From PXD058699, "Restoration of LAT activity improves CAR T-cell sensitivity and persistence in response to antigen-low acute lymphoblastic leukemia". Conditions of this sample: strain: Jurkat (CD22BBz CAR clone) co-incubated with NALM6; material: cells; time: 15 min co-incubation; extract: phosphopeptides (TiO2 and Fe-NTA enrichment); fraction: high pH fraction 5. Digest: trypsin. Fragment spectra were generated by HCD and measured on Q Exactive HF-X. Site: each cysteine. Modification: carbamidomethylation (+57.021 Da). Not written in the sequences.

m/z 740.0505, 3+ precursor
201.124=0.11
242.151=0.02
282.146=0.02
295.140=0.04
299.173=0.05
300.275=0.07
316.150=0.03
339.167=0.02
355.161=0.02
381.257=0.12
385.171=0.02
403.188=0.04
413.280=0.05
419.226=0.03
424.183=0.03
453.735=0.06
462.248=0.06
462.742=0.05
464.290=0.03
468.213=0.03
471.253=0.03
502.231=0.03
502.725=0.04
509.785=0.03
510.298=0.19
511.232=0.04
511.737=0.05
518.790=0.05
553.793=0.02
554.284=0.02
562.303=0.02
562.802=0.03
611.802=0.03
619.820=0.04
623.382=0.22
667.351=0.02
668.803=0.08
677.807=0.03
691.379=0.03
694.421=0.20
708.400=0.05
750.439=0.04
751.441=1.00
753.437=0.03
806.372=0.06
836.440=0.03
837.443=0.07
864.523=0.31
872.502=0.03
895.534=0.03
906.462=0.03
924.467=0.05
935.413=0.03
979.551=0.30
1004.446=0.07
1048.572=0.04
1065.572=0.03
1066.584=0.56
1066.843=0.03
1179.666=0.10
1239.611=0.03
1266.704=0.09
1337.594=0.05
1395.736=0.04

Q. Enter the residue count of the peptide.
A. Its length is 20 residues.

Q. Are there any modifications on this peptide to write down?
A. Yep: a SILAC label on K4, phosphorylation on S5 and a heavy SILAC label on R20.

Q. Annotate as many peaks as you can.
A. y7+ (751.441) | y10+ (1066.584) | y8+ (864.523) | y9+ (979.551) | y5+ (623.382) | y6+ (694.421) | y4+ (510.298) | y3+ (381.257) | internal SL (201.124) | y11+ (1179.666) | y12+ (1266.704) | b12-H2O++ (668.803) | b7-NH3+ (806.372) | b9-NH3++ (511.737) | b12-NH3+ (1337.594) | b4-H2O+ (413.280) | b3+ (299.173) | y13+ (1395.736) | y10-H2O+ (1048.572) | b9-H2O++ (511.232) | internal LSD (316.150) | b9-H3PO4++ (471.253) | b8-NH3++ (468.213) | b8-NH3+ (935.413) | b12++ (677.807) | b11+ (1239.611) | b3-NH3+ (282.146) | internal PQE (355.161) | internal LGA (242.151) | b6-H2O++ (339.167)

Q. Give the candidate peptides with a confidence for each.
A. QGLK[+4.0251]S[+79.9663]PQESLSDLGAIESLR[+6.0201]
Estimated confidence: high